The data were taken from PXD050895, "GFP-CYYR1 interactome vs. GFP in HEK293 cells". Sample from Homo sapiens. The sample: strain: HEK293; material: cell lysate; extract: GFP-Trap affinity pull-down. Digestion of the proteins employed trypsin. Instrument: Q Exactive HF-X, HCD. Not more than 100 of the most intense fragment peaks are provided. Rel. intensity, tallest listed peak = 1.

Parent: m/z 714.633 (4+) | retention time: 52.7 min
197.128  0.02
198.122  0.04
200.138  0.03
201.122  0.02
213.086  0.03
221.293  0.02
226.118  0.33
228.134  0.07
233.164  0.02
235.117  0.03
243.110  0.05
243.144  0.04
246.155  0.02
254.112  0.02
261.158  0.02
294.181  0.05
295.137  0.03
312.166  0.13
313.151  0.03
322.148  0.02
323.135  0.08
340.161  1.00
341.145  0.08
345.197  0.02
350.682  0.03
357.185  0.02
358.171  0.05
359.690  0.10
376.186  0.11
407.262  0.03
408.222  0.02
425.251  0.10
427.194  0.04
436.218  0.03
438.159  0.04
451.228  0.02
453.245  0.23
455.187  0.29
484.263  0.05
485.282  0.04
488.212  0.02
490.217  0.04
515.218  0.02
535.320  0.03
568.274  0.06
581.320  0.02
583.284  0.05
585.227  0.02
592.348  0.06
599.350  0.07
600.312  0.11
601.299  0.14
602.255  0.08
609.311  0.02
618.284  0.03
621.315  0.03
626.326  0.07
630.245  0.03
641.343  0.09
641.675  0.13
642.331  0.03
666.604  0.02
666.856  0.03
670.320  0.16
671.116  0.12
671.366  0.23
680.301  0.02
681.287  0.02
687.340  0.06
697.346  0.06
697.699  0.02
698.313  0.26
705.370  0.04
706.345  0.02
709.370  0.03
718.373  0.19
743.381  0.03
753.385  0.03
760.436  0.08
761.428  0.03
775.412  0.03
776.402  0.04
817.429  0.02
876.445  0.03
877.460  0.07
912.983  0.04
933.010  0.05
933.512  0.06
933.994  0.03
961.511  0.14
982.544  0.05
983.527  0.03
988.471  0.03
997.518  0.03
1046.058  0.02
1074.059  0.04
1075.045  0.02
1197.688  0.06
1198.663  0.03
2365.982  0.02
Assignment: SSPPVLQGPAPAGFSQHPGLLVPHTHAR
Confidence in the match: probable, 90%
Theoretical neutral mass: 2854.4991 Da; Bonds covered: 13 of 27; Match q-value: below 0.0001; Organism: Homo sapiens
Peak identities: y26(4+)+i 671.366, y6 718.373, y18(2+) 961.511, y18(3+)+i 641.675, y26(4+) 671.116, y6(2+) 359.690, y18(3+) 641.343, y11(2+) 599.350, y16(2+) 877.460, y11 1197.688, y4 484.263, y21(2+) 1074.059, y17(2+) 912.983, y5 621.315, y6-H2O(2+) 350.682, y14(2+) 775.412, y7 817.429, y2 246.155, b6 581.320, b3-H2O 254.112